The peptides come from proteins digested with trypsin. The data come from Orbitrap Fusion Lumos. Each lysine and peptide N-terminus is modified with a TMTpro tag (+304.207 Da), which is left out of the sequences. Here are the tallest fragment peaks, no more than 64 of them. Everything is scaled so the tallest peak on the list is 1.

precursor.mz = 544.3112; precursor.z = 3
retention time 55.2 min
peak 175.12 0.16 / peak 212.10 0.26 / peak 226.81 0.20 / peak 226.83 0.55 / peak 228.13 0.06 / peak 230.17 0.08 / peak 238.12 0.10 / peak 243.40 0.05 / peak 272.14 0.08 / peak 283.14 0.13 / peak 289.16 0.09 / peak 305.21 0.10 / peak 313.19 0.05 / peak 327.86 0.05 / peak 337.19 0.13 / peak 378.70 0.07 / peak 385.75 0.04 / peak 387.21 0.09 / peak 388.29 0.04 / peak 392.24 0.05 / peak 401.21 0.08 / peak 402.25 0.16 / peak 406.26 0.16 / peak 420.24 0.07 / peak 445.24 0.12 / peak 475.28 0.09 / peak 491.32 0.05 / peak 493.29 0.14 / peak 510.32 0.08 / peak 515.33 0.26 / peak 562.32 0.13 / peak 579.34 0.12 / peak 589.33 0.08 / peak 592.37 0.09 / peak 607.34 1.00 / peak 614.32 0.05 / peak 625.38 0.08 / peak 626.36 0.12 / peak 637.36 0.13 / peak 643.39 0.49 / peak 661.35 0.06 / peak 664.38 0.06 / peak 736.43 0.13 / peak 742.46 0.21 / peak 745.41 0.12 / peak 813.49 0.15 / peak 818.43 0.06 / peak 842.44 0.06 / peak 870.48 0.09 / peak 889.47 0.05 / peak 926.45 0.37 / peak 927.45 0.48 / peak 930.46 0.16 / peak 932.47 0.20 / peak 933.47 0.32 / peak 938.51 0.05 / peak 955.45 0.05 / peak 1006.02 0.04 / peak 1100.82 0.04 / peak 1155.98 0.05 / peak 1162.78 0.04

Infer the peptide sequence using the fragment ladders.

For precursor m/z 544.3112 and charge 3+: neutral mass 1629.912 Da.

From the C-terminus, the y series, with water plus one proton (19.018) as its origin:
y1 175.12: +156.10 = R
y2 289.16: +114.04 = N
y3 402.25: +113.09 = L/I
y4 515.33: +113.08 = L/I
y5 643.39: +128.06 = Q
y6 742.46: +99.07 = V
y7 813.49: +71.03 = A
Last y ion to MH+: 817.43 = an unresolved gap

For the b series, read from the N-terminus and start from a proton (1.007):
b1 406.26: +405.25 = T with the terminal +304.21
b2 493.29: +87.03 = S
b3 607.34: +114.05 = N
b5 818.43: +211.09 = a mass that would fit N + P
b6 889.47: +71.04 = A

Partial sequence: TSN<211.09>AVQLLNR. L stands for leucine or isoleucine, which have the same mass.

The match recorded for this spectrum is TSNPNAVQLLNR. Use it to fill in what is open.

PN accounts for the 211.09 gap (calc. 211.096).
The peptide's calculated mass is 1629.912 Da.

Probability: 99%
Peak labels: 175.12 (y1), 272.14 (y2-NH3), 283.14 (internal PNA), 289.16 (y2), 305.21 (whole tag), 402.25 (y3), 406.26 (b1), 475.28 (b2-H2O), 493.29 (b2), 515.33 (y4), 579.34 (a3), 589.33 (b3-H2O), 607.34 (b3), 626.36 (y5-NH3), 643.39 (y5), 742.46 (y6), 813.49 (y7), 818.43 (b5), 889.47 (b6)